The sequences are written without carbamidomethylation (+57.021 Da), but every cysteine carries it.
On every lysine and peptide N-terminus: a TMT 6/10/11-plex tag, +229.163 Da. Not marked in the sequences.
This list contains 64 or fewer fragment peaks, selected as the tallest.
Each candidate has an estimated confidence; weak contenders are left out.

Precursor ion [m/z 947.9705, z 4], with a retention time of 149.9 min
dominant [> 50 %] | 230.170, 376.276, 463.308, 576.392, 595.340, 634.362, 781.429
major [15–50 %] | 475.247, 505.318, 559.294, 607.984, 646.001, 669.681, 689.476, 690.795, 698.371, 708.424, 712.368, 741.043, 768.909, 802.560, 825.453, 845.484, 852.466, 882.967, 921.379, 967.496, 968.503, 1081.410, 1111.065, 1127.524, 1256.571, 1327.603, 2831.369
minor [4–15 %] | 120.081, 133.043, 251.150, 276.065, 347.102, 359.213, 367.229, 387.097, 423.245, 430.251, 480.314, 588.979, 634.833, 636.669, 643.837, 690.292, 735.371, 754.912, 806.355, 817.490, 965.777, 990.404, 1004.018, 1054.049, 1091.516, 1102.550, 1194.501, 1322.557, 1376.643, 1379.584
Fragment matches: y1 +K = 376.276; y2 +E = 505.318; y3 +E = 634.362; y4 +F = 781.429; y5 +A = 852.466; y6 +D = 967.496; y7 +C = 1127.524; y8 +E = 1256.571; y9 +A = 1327.603; b1 +H = 367.229; b2 +I = 480.314; b3 +D = 595.340; b4 +I = 708.424; b5 +H = 845.484; b5^2 = 423.245; b9^2 = 643.837; b10^2 +H = 712.368; b10^3 = 475.247; b11^2 +I = 768.909; b12^2 +L = 825.453; b13^2 +D = 882.967; b13^3 = 588.979; b14^3 +G = 607.984; b15^2 +N = 968.503; b15^3 = 646.001; b16^2 +A = 1004.018; b16^3 = 669.681; b18^2 +VD = 1111.065; b18^3 = 741.043; b9-H2O^2 = 634.833; b18-NH3^2 = 1102.550; a5 = 817.490; internal IH = 251.150; internal CD = 276.065; internal CDA = 347.102; imm(F) = 120.081; imm(C(cam)) = 133.043; intact tag = 230.170
Suggested sequence: HIDIHPENTHILDGNAVDLQAECDAFEEK
Probability: 99%
Modifications: only the fixed ones; Elemental formula: C158[13C]8H256N42[15N]2O55S; Intensity explained: 66%; Measured neutral mass: 3787.853 Da; Order not shown by the fragments: P6-T9, V17-D18, L19-Q20

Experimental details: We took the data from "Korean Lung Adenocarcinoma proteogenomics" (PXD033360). The sample was sourced from Homo sapiens. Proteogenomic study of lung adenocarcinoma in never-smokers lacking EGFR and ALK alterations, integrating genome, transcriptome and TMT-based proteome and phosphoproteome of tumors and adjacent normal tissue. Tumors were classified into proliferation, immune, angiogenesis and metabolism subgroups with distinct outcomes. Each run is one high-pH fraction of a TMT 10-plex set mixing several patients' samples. Sample conditions: material: lung tissue; clinical group: never-smoker lung adenocarcinoma without EGFR or ALK alteration; extract: tryptic peptides, high-pH reversed-phase fraction, global proteome; fraction: 16. The protease here was trypsin. MS/MS on Q Exactive, fragmentation by HCD.